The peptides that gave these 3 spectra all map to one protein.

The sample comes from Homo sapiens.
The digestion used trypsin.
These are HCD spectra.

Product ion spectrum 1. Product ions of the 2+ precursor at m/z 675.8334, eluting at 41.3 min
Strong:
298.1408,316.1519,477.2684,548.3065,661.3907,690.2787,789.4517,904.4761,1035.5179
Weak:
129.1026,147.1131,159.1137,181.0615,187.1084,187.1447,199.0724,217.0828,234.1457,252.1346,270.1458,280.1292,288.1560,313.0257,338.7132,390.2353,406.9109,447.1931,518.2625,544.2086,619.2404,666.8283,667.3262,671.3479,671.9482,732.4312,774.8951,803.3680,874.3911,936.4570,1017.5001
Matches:
#1 (ac)-SSVMDGAIASGVSK: 99%
Peak labels: 147.11 y1 +K | 234.15 y2 +S | 390.24 y4 +GV | 477.27 y5 +S | 548.31 y6 +A | 661.39 y7 +I | 732.43 y8 +A | 789.45 y9 +G | 904.48 y10 +D | 1035.52 y11 +M | 518.26 y11^2 | 217.08 b2 +(ac)-SS | 316.15 b3 +V | 447.19 b4 +M | 619.24 b6 +DG | 690.28 b7 +A | 803.37 b8 +I | 129.10 y1-H2O | 1017.50 y11-H2O | 199.07 b2-H2O | 298.14 b3-H2O | 544.21 b5-H2O | 288.16 a3 | 666.83 parent-H2O^2 | 667.33 parent-NH3^2 | 159.11 SV-CO internal | 187.11 SV internal

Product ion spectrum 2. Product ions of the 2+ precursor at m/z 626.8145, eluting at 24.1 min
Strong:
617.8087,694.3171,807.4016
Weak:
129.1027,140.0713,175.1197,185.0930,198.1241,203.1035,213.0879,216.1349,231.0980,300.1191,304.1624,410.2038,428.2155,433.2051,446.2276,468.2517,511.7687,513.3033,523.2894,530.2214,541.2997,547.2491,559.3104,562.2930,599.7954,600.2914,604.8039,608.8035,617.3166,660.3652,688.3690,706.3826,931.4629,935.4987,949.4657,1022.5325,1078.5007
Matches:
#1 ETSKLFNEER: 99%
Peak labels: 175.12 y1 +R | 304.16 y2 +E | 433.21 y3 +E | 547.25 y4 +N | 694.32 y5 +F | 807.40 y6 +L | 935.50 y7 +K | 468.25 y7^2 | 1022.53 y8 +S | 511.77 y8^2 | 562.29 y9^2 +T | 231.10 b2 +ET | 446.23 b4 +SK | 559.31 b5 +L | 706.38 b6 +F | 949.47 b8 +NE | 1078.50 b9 +E | 530.22 y4-NH3 | 213.09 b2-H2O | 300.12 b3-H2O | 428.22 b4-H2O | 541.30 b5-H2O | 688.37 b6-H2O | 931.46 b8-H2O | 203.10 a2 | 617.81 parent-H2O^2 | 198.12 SK-H2O internal | 216.13 SK internal

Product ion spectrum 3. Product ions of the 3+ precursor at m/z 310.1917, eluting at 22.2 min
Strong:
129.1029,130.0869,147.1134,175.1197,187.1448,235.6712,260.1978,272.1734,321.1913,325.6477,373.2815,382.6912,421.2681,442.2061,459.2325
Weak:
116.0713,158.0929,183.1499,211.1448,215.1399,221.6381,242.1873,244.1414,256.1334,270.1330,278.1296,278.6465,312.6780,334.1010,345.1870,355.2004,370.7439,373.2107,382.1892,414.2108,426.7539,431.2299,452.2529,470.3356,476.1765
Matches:
#1 STRNPLLK: 99%
Peak labels: 147.11 y1 +K | 260.20 y2 +L | 373.28 y3 +L | 187.14 y3^2 | 470.34 y4 +P | 235.67 y4^2 | 370.74 y6^2 +RN | 421.27 y7^2 +T | 345.19 b3 +STR | 459.23 b4 +N | 278.65 b5^2 +P | 129.10 y1-H2O | 130.09 y1-NH3 | 242.19 y2-H2O | 442.21 b4-NH3 | 270.13 b5-NH3^2 | 183.15 PL-CO internal | 211.14 PL internal

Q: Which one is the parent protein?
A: WD repeat-containing protein 20 (WDR20, Q8TBZ3).

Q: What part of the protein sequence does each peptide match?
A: ETSKLFNEER (136-145), STRNPLLK (208-215), SSVMDGAIASGVSK (447-460).

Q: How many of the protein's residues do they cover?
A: They cover 6% of the protein, 32 of its 569 residues.